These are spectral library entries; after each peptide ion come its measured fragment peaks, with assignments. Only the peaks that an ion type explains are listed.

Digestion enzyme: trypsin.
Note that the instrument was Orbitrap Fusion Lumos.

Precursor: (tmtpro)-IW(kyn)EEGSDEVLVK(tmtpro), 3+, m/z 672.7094
185.165	5	internal-VL-CO
213.159	5	internal-VL
229.118	4	internal-EV
245.076	15	internal-DE
305.214	9	tag ion
332.109	7	internal-SDE
344.144	2	internal-DEV
389.130	10	internal-EGSD
390.303	8	a1+
418.298	35	b1+
451.319	100	y1+
550.387	88	y2+
608.370	18	b2+
663.471	50	y3+
709.422	4	a3+
719.407	4	b3-H2O+
737.414	28	b3+
762.538	9	y4+
838.461	4	a4+
848.448	3	b4-H2O+
866.457	25	b4+
891.585	2	y5+
923.474	11	b5+
982.520	3	a6+
1010.506	11	b6+
1107.526	4	b7-H2O+
1125.533	13	b7+
1226.586	3	a8+
1227.592	4	a8+ 13C
1254.578	20	b8+
1353.634	4	b9+
Est. probability: 90%

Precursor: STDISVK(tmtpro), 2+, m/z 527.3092
161.092	6	a2+
171.076	22	b2-H2O+
189.087	8	b2+
201.123	22	internal-IS
217.081	4	internal-TD
229.118	4	internal-DI
286.103	56	b3-H2O+
298.139	6	internal-DIS-H2O
304.113	53	b3+
305.215	3	tag ion
316.149	4	internal-DIS
389.203	8	a4+
399.187	2	b4-H2O+
417.197	3	b4+
451.320	93	y1+
486.219	2	b5-H2O+
504.229	2	b5+
550.388	38	y2+
619.411	3	y3-H2O+
637.420	100	y3+
750.503	9	y4+
865.530	7	y5+
Est. probability: 98%

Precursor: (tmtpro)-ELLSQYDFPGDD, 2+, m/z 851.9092
270.108	20	internal-PGD
306.094	12	y3+
385.133	11	y4-H2O+
403.145	100	y4+
434.257	22	b1+
547.341	38	b2+
660.427	35	b3+
747.456	13	b4+
875.519	13	b5+
1153.605	35	b7+
Est. probability: 99%